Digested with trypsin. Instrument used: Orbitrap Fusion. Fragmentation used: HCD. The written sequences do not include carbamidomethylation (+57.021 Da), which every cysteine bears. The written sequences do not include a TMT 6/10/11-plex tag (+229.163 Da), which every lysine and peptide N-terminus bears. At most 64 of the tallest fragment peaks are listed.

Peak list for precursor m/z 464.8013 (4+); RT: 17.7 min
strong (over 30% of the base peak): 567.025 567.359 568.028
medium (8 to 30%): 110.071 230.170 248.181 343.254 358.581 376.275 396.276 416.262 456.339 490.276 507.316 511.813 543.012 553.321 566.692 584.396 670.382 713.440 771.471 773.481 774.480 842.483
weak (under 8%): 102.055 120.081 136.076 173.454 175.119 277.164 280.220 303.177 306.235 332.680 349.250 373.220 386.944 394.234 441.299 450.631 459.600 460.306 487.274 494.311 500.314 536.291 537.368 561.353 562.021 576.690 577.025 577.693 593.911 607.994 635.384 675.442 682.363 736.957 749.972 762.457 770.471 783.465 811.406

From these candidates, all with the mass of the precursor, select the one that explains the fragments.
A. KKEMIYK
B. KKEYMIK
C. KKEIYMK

C; KKEIYMK. Matched b and y ions stand at 6 for A, 6 for B and 12 for C.

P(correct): 98%
Annotated peaks:
358.581,b3^3
230.170,tag ion
670.382,y3
507.316,y2
376.275,y1
396.276,b4^3
450.631,b5^3
537.368,b3^2
675.442,b5^2
783.465,y4
102.055,imm E
593.911,b4^2
494.311,b6^3
136.076,imm Y
635.384,y6^2